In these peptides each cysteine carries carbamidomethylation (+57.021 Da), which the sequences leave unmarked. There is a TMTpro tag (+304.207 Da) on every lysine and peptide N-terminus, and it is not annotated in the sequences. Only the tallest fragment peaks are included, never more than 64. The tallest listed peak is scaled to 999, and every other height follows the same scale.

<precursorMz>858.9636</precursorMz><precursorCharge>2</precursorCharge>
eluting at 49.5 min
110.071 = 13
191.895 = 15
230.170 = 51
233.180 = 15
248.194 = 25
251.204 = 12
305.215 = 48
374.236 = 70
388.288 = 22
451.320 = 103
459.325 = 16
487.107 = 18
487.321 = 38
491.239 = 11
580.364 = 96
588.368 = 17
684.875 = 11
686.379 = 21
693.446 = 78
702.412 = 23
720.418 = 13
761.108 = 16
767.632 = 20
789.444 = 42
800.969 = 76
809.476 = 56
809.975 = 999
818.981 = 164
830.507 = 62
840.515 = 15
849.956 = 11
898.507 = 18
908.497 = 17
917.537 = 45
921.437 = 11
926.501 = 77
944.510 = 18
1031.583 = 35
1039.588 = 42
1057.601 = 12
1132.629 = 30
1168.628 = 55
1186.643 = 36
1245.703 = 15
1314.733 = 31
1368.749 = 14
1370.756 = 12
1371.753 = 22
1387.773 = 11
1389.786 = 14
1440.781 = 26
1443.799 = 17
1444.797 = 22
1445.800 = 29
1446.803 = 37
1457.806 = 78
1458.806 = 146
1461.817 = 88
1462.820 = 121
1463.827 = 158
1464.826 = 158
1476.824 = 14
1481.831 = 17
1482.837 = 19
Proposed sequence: S[Phospho]LTNSHLEK
Match confidence: high, 99%
PTMs: phosphorylation on S1; Formula: C59[13C]14H124N15[15N]4O25P; Theoretical neutral mass: 1715.9104 Da; Error: +1.3 ppm; Explained intensity: 50%; Backbone bonds with an ion: 8 of 8; Protein match: Sodium-coupled neutral amino acid symporter 1 (Slc38a1, Q8K2P7); Location: 52-60; Taxon: Mus musculus; Order not fixed by the main ion series: none
Identified fragments:
- 110.071: imm(H)
- 305.215: cleaved tag
- 451.320: y1+
- 487.321: b2-H3PO4+
- 580.364: y2+
- 588.368: b3-H3PO4+
- 693.446: y3+
- 702.412: b4-H3PO4+
- 789.444: b5-H3PO4+
- 809.975: prec-H3PO4++
- 830.507: y4+
- 849.956: prec-H2O++
- 917.537: y5+
- 926.501: b6-H3PO4+
- 1031.583: y6+
- 1039.588: b7-H3PO4+
- 1132.629: y7+
- 1168.628: b8-H3PO4+
- 1245.703: y8+

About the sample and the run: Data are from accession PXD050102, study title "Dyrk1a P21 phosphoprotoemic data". Organism: Mus musculus. Experimental condition: material: whole brain; time: postnatal day 21; extract: phosphopeptide immunoaffinity enrichment. Peptides were generated by digestion with trypsin. Instrument = Orbitrap Fusion; fragmentation = HCD.